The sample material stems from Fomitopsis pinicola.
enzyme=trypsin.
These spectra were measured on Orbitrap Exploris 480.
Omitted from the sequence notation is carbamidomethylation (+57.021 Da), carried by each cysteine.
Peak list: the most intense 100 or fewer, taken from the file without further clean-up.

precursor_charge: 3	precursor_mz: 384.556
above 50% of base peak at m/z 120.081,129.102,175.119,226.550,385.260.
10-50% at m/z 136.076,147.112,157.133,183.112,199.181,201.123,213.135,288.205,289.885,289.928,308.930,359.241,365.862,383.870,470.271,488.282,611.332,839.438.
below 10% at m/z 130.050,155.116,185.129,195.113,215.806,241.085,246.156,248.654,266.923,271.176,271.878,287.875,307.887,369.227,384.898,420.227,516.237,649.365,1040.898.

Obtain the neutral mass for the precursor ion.
The neutral mass is 1150.646 Da, from (m/z − 1.00728) × 3.

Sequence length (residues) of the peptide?
10 residues in total.

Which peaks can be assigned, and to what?
y(1) +R at 175.12, y(2) +L at 288.21, y(3) 2+ +H at 213.14, y(4) 2+ +A at 248.65, y(5) +D at 611.33, y(7) +EV at 839.44, y(7) 2+ at 420.23, b(5) 2+ at 271.18, b(2)-NH3 at 183.11

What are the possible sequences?
KAIEVDAHLR
Assignment confidence: 0.99